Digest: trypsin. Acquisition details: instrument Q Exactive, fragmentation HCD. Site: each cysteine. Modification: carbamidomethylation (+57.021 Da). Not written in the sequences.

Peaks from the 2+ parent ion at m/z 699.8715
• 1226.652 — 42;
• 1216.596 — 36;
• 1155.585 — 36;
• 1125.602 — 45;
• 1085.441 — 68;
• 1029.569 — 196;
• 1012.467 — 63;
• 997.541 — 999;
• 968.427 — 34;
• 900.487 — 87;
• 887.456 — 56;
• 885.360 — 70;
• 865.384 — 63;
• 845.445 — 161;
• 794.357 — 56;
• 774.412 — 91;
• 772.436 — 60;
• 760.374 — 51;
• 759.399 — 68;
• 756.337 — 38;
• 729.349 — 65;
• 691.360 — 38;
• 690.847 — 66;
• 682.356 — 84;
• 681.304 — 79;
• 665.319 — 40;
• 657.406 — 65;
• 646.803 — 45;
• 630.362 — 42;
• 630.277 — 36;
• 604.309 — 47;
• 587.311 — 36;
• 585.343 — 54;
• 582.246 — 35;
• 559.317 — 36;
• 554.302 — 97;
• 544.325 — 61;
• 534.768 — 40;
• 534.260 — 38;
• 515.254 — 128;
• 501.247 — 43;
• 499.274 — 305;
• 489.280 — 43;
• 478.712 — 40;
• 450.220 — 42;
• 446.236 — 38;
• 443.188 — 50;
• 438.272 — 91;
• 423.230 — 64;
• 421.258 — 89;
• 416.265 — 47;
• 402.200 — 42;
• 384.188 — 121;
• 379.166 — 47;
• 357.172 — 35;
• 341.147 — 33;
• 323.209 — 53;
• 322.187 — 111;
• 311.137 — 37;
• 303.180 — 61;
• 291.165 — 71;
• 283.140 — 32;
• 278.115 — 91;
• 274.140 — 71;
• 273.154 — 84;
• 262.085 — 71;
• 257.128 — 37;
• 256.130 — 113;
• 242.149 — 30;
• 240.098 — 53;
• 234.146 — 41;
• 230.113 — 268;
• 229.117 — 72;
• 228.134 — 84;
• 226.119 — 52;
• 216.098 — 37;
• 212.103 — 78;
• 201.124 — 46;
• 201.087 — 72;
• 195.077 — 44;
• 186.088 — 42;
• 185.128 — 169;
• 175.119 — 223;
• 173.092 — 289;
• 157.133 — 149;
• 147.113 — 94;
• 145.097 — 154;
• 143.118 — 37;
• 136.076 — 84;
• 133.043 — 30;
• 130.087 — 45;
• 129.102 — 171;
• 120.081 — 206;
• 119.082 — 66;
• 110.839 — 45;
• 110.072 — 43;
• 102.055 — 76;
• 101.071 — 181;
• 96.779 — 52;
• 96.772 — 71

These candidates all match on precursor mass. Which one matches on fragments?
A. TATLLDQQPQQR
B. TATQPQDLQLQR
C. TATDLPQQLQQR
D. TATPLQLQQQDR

It's B: TATQPQDLQLQR. Matched b and y ions by option: 7 for A, 14 for B, 7 for C and 5 for D.

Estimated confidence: almost certain, 99%
Assignments: 175.119 is y1 | 303.180 is y2 | 416.265 is y3 | 544.325 is y4 | 657.406 is y5 | 772.436 is y6 | 900.487 is y7 | 997.541 is y8 | 499.274 is y8²⁺ | 1125.602 is y9 | 1226.652 is y10 | 173.092 is b2 | 274.140 is b3 | 402.200 is b4 | 554.302 is y9-H2O²⁺ | 256.130 is b3-H2O | 384.188 is b4-H2O | 145.097 is a2 | 691.360 is parent-NH3²⁺ | 341.147 is PQD internal | 101.071 is imm(Q)